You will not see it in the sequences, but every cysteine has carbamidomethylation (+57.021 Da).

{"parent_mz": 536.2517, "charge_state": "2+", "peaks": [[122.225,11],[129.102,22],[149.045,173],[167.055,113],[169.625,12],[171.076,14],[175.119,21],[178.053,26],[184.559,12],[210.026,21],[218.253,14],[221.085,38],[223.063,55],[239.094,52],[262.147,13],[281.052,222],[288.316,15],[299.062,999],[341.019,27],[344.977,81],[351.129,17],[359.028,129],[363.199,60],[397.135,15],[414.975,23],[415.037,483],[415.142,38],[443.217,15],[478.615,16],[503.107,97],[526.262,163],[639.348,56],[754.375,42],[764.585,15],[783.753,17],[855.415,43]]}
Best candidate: ESTDIYSTR
Assignment confidence: high, 90%
Calculated mass: 1070.4880 Da | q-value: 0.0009 | Protein's organism: Drosophila melanogaster | Observed mass: 1070.489 Da | Order taken from the database: E1-S2, S7-T8
Fragment matches: [(175.119, "y1+"), (363.199, "y3+"), (415.142, "b4-H2O+"), (526.262, "y4+"), (639.348, "y5+"), (754.375, "y6+"), (855.415, "y7+")]

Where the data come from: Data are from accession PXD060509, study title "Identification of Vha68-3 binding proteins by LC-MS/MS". Organism: Drosophila melanogaster. HA-tag immunoprecipitation from transfected S2 cells; SDS-PAGE, in-gel trypsin digestion, StageTip desalting; Easy-nLC 1200 C18 nanoLC, Orbitrap Fusion Lumos DDA with HCD; label-free quantification. Experimental condition: strain: S2 cell line; material: cells; extract: anti-HA immunoprecipitate, in-gel digest. Digest: trypsin. Tandem mass spectra were obtained on Orbitrap Fusion Lumos. Fragment m/z values are singly charged equivalents where a charge could be assigned, and as recorded otherwise.